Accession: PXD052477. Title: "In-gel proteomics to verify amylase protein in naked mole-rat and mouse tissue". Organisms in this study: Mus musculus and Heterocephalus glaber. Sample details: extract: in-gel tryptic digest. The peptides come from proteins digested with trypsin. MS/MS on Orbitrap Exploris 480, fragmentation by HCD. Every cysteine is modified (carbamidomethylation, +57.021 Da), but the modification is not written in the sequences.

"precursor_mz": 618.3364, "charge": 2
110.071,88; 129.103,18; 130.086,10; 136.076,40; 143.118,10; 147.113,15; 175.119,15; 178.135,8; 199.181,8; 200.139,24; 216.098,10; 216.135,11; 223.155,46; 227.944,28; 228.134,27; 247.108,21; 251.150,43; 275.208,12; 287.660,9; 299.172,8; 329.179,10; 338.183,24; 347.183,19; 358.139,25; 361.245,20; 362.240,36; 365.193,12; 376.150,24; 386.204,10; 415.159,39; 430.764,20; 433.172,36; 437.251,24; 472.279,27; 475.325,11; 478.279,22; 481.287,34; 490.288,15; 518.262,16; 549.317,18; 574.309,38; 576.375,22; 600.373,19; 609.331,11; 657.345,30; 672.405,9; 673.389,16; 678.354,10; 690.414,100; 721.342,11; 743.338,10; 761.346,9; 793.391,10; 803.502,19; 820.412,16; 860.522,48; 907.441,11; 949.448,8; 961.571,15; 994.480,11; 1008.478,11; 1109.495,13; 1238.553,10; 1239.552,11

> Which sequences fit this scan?
[Gln->pyro-Glu]-QYTGINTISKK, secure

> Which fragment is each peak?
y1-H2O at 129.103, y1-NH3 at 130.086, immonium Y at 136.076, y1 at 147.113, IN-CO internal at 200.139, NT internal at 216.098, SK internal at 216.135, IN internal at 228.134, a2 at 247.108, y2 at 275.208, b3-H2O at 358.139, y3 at 362.240, b3 at 376.150, TGIN internal at 386.204, b4-H2O at 415.159, y8^2 at 430.764, b4 at 433.172, y9-H2O^2 at 472.279, y4 at 475.325, y9^2 at 481.287, y5 at 576.375, precursor-H2O^2 at 609.331, y6-H2O at 672.405, y6-NH3 at 673.389, y6 at 690.414, b7-H2O at 743.338, b7 at 761.346, y7 at 803.502, y8 at 860.522, y9 at 961.571

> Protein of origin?
Actin-related protein 3 (ACTR3, A0A0N8EST3, Heterocephalus glaber), residues 255 to 265; number of other genes with the same peptide: 1.